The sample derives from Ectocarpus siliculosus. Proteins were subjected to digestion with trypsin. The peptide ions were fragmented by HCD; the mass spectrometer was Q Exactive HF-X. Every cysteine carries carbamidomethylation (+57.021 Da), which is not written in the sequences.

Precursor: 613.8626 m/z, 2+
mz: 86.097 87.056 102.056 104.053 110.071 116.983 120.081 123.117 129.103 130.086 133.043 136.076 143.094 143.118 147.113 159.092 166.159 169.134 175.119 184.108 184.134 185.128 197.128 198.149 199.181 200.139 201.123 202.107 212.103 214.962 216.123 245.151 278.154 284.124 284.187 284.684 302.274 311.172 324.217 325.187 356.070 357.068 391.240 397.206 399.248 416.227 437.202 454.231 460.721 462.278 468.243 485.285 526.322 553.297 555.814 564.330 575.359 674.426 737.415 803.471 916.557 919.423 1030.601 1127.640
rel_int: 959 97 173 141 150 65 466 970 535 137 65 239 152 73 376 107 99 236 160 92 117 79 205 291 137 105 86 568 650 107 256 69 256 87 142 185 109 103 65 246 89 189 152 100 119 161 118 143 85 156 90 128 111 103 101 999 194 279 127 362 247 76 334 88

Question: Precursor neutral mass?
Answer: Subtract 1.00728 from the m/z and multiply the result by 2: 1225.711 Da.

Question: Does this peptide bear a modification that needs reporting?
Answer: No, none.

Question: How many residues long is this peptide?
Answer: Peptide length = 11 residues.

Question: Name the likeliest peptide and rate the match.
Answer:
#1 VPNLEVLALMK	near certain

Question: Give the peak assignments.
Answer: y1 147.11; y2 278.15; y3 391.24; y4 462.28; y5 575.36; y6 674.43; y7 803.47; y8 916.56; y9 1030.60; y10 1127.64; y10^2 564.33; b2 197.13; b3 311.17; b5 553.30; y1-H2O 129.10; y1-NH3 130.09; y10-NH3^2 555.81; a2 169.13; internal PNL 325.19; internal PNLE 454.23; immonium L/I 86.10; immonium N 87.06; immonium E 102.06; immonium M 104.05

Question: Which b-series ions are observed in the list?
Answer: b2, b3 and b5.